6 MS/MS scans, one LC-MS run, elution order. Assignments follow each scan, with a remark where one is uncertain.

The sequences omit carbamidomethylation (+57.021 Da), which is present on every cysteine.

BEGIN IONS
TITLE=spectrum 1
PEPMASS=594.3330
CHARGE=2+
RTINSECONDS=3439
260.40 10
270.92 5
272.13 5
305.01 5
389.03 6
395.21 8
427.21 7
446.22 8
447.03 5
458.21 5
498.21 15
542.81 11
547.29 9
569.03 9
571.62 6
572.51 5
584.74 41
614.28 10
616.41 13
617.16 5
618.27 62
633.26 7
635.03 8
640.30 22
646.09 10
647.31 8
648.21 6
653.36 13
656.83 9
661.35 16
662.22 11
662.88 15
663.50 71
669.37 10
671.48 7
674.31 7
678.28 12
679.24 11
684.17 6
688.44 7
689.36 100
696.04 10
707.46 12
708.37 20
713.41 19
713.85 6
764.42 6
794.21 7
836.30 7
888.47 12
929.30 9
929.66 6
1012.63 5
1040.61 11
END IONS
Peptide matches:
1) GAGIQAAATLGEK isolated at M+1, confident, 99%
Mods: none
Monoisotopic mass: 1185.6354 Da
Taxon: Desulfococcus multivorans
Observed mass: 1186.651 Da (M+1 peak)
Order not shown by the fragments: G1-I4, L10-E12
Fragment annotation:
ion	m/z
b5	427.21
y4	446.22
b6	498.21
y5	547.29
prec-18^2	584.74
y6	618.27
b8	640.30
y7-18	671.48
y7	689.36
a9	713.41
y9	888.47
b12	1040.61

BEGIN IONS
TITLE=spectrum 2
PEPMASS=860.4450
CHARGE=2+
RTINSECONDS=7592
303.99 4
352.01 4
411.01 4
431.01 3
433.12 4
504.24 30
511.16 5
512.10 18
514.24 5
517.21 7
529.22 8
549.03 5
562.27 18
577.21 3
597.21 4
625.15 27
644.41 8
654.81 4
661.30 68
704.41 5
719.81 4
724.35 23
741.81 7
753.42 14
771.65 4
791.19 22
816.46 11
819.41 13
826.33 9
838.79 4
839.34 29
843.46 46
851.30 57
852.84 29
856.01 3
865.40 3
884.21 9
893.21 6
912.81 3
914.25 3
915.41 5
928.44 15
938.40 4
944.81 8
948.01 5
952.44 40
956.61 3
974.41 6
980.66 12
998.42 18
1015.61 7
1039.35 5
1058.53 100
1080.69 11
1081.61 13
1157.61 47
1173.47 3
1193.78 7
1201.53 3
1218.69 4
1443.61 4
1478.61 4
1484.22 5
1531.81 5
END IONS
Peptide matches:
1) YLDGIVPGISEAAEER isolated at M+1, probable, 90%
Mods: none
Monoisotopic mass: 1717.8523 Da
Taxon: Desulfococcus multivorans
Observed mass: 1718.875 Da (M+1 peak)
Order not shown by the fragments: Y1-I5, P7-I9, E11-A12, E14-R16
Fragment annotation:
ion	m/z
y3	433.12
y4	504.24
b5	562.27
b6	661.30
y6	704.41
y7	791.19
prec-18^2	851.30
b9	928.44
b10	1015.61
y10	1058.53
y11	1157.61

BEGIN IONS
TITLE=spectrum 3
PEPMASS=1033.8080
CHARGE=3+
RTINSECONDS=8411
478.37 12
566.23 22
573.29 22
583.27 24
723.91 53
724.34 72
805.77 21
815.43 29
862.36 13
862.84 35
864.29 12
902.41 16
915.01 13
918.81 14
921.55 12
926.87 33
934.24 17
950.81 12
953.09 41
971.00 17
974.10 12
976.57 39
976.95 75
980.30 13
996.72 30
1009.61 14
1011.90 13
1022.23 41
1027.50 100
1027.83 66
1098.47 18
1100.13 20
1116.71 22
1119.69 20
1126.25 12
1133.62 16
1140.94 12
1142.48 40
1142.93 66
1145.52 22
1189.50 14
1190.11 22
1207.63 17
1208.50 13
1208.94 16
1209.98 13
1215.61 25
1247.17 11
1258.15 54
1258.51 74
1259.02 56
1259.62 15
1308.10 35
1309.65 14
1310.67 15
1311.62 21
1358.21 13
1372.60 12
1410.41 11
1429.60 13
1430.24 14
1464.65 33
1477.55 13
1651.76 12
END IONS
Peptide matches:
1) GLAGGQVTMSDEVENYPGFSHISGADLSMK isolated at M+2, likely, 75%
2) GLAGGQVTMSDEVEN(deam)YPGFSHISGADLSMK isolated at M+1, unlikely, 25%
Taxon: Desulfococcus multivorans
Observed mass: 3098.402 Da (M+2 peak)
Fragment annotation under the best match:
ion	m/z
y4	478.37
b7-17	566.23
y11^2	573.29
b7	583.27
y14^2	723.91
y15^2 or y22^3	805.77
b9	815.43
y16^2	862.84
b10	902.41
y25^3	915.01
y9	921.55
y17^2	926.87
y27^3	953.09
y18^2 or y28^3	976.57
prec-18^3	1027.50
y20^2	1098.47
y21^2	1142.48
y11 or b22^2	1145.52
b23^2	1189.50
y22^2	1207.63
y23^2	1258.51
b26^2	1310.67
b27-18^2	1358.21
y14-17	1429.60
y28^2	1464.65
b16	1651.76

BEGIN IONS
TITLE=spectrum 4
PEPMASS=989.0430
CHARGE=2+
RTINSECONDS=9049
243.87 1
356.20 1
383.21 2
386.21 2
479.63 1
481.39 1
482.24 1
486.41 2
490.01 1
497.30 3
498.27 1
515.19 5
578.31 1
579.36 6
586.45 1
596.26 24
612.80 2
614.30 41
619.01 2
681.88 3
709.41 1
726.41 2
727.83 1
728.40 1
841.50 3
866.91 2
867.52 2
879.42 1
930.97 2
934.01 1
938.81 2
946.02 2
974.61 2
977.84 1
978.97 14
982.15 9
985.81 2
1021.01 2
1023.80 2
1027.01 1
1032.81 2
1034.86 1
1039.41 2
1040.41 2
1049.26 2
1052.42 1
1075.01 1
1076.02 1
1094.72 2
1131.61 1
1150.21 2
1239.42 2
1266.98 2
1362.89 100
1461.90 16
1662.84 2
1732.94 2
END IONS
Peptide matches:
1) DQTGIVPPENVDVILAAPK isolated at M+1, confident, 99%
Mods: none
Monoisotopic mass: 1975.0626 Da
Taxon: Desulfococcus multivorans
Observed mass: 1976.071 Da (M+1 peak)
Order not shown by the fragments: Q2-I5, P7-K19
Fragment annotation:
ion	m/z
b5-18	497.30
b5	515.19
b6-18	596.26
b6	614.30
y13^2	681.88
y18^2	930.97
y13	1362.89
y14	1461.90

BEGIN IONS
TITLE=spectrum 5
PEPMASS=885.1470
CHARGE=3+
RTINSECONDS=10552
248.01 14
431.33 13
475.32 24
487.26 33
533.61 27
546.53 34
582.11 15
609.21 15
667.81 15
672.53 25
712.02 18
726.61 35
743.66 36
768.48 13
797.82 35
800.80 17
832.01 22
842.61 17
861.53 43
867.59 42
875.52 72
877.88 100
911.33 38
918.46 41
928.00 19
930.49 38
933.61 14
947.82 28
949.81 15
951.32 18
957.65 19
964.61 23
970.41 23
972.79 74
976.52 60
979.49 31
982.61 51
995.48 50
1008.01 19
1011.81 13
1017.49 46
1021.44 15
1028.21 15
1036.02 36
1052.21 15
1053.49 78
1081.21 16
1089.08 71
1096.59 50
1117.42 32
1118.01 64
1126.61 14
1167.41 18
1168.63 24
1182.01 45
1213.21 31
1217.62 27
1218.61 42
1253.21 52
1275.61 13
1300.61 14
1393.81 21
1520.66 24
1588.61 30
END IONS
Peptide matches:
1) KLDPNAEVIGVVVGSGADLEAAAGEAAK isolated at M+2, probable, 90%
Mods: none
Monoisotopic mass: 2650.3814 Da
Taxon: Desulfococcus multivorans
Observed mass: 2652.419 Da (M+2 peak)
Order not shown by the fragments: K1-V8, I9-D18
Fragment annotation:
ion	m/z
y5	475.32
y6	546.53
b7 or b16^2	768.48
b18^2	861.53
b8	867.59
b19^2	918.46
y10	930.49
y21-18^2	933.61
b20^2	982.61
b22^2	1053.49
b23^2	1089.08
b24^2	1118.01
b25^2	1182.01
b26^2 or b12-18	1217.62
b27^2	1253.21
y15-17	1300.61

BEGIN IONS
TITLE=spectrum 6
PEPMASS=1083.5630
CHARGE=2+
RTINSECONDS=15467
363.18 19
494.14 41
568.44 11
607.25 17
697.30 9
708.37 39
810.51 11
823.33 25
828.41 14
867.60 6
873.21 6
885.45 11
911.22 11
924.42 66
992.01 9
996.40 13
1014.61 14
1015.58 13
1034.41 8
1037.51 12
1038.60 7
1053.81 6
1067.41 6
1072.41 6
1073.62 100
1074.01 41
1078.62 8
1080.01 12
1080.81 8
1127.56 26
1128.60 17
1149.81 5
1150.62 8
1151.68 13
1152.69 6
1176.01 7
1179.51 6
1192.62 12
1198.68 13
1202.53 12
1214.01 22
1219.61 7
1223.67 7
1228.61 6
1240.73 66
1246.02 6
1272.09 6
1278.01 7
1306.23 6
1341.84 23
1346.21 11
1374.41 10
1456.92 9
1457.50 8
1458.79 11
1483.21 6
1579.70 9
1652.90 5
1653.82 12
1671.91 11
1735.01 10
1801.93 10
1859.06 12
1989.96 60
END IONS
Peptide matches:
1) GAGMLGVELGELITDTIMGMR isolated at M+2, confident, 99%
Mods: none
Monoisotopic mass: 2163.0738 Da
Taxon: Desulfococcus multivorans
Observed mass: 2165.111 Da (M+2 peak)
Order not shown by the fragments: G1-L5, G6-L9
Fragment annotation:
ion	m/z
y3	363.18
y4	494.14
b7-18	568.44
y5	607.25
b8-18	697.30
y6	708.37
b9-18	810.51
y7	823.33
b9	828.41
b10	885.45
y8	924.42
b11-18	996.40
b11	1014.61
y9	1037.51
y9 13C	1038.60
prec-18^2	1073.62
b12	1127.56
b12 13C	1128.60
y10	1150.62
b13-17	1223.67
b13	1240.73
b14	1341.84
b17-18	1652.90
y16	1735.01
b18	1801.93
b19	1859.06
b20	1989.96

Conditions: Species sampled: Desulfococcus multivorans DSM 2059. Conditions of this sample: strain: 1be1 (DSM 2059); material: cells; extract: whole-cell lysate, tryptic digest (soluble proteins, shotgun). Cleaved with trypsin. Mass spectrometer: Bruker Daltonics amaZon series. Expect fragment mass errors of up to 0.5 m/z.